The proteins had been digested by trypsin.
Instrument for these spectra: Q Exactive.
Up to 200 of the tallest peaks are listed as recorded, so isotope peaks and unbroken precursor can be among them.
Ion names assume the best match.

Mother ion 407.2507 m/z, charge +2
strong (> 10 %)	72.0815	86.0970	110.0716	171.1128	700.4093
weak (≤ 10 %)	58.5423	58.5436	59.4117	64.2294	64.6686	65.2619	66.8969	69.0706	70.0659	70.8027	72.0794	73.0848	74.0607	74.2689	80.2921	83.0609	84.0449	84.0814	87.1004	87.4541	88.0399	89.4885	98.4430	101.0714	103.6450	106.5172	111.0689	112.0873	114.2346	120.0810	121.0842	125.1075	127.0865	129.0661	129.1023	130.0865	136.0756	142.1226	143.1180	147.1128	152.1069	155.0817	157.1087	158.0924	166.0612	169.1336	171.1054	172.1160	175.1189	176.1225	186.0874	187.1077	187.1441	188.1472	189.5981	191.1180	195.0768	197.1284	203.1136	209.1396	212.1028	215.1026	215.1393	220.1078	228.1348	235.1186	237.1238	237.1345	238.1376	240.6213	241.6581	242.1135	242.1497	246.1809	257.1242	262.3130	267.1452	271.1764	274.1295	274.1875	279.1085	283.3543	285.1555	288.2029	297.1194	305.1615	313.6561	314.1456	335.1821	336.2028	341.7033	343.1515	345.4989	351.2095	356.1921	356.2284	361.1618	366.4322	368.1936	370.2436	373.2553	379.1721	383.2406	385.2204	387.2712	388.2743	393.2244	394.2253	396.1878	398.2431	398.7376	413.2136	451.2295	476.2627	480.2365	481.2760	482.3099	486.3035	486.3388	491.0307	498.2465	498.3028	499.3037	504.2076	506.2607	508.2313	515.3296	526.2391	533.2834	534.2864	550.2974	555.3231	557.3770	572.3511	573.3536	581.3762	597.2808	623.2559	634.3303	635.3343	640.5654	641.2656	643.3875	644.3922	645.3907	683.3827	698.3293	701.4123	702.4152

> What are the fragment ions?
175.1189: y(1) +R | 288.2029: y(2) +I | 387.2712: y(3) +V | 515.3296: y(4) +Q | 572.3511: y(5) +G | 643.3875: y(6) +A | 700.4093: y(7) +G | 171.1128: b(2) +IG | 242.1497: b(3) +A | 157.1087: y(1)-H2O | 158.0924: y(1)-NH3 | 271.1764: y(2)-NH3 | 370.2436: y(3)-NH3 | 498.3028: y(4)-NH3 | 555.3231: y(5)-NH3 | 683.3827: y(7)-NH3 | 143.1180: a(2) | 398.2431: p-H2O^2 | 398.7376: p-NH3^2 | 129.0661: GA internal | 186.0874: GQ internal | 228.1348: QV internal | 257.1242: AGQ internal | 285.1555: GQV internal | 314.1456: GAGQ internal | 356.1921: AGQV internal | 72.0815: imm(V) | 84.0449: imm(Q-NH3) | 86.0970: imm(L/I) | 101.0714: imm(Q) | 112.0873: imm(R-NH3) | 73.0848: imm(V) 13C | 87.1004: imm(L/I) 13C | 172.1160: b(2) 13C | 176.1225: y(1) 13C | 388.2743: y(3) 13C | 499.3037: y(4)-NH3 13C | 573.3536: y(5) 13C | 644.3922: y(6) 13C | 645.3907: y(6) 13C2 | 701.4123: y(7) 13C | 702.4152: y(7) 13C2

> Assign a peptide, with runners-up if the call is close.
IGAGQVIR - 99%
Likely also present: HPGSFDVVHVK, charge 3, m/z 407.88; its peaks: 147.1128: y(1) | 235.1186: b(2) | 246.1809: y(2) | 379.1721: b(4) | 383.2406: y(3) | 482.3099: y(4) | 526.2391: b(5) | 581.3762: y(5) | 641.2656: b(6)